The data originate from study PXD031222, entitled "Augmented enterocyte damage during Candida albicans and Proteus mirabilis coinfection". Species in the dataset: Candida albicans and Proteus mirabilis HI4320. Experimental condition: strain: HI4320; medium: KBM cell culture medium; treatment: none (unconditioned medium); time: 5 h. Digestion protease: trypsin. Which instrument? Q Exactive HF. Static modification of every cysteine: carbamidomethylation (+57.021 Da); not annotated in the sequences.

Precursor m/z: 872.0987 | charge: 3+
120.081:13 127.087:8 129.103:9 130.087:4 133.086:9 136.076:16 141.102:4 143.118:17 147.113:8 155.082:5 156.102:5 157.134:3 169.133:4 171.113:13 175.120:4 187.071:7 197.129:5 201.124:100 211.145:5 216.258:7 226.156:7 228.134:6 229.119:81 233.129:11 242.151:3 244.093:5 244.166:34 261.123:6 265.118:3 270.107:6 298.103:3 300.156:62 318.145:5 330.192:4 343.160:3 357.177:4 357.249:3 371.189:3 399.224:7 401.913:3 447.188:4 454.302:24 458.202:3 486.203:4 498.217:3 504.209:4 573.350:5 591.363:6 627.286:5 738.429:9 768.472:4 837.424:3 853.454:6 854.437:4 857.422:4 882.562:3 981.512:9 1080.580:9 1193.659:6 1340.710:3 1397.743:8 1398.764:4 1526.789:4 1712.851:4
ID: DIAVADGPYGEEGFIVQDFHPLPK
Assignment confidence: confident
Theoretical neutral mass: 2613.2751 Da; Mass error: -0.3 ppm; Cleavages seen: 17 of 23; Taxon: Proteus mirabilis; Neutral mass: 2613.274 Da
Assignments: 120.081 = imm. F | 127.087 = int(GP-CO) | 129.103 = y1-H2O+ | 130.087 = y1-NH3+ | 136.076 = imm. Y | 143.118 = int(AV-CO) | 147.113 = y1+ | 155.082 = int(GP) | 171.113 = int(AV) | 187.071 = int(AD) | 201.124 = a2+ | 211.145 = int(PL) | 226.156 = y2-H2O+ | 228.134 = int(VQ) | 229.119 = b2+ | 233.129 = int(PY-CO) | 242.151 = int(AVA) | 244.093 = int(QD) | 244.166 = y2+ | 261.123 = int(PY) | 270.107 = int(DGP) | 300.156 = b3+ | 318.145 = int(GPY) | 343.160 = int(VQD) | 357.177 = int(AVAD) | 357.249 = y3+ | 399.224 = b4+ | 447.188 = int(PYGE) | 454.302 = y4+ | 591.363 = y5+ | 738.429 = y6+ | 853.454 = y7+ | 981.512 = y8+ | 1080.580 = y9+ | 1193.659 = y10+ | 1340.710 = y11+ | 1397.743 = y12+ | 1526.789 = y13+ | 1712.851 = y15+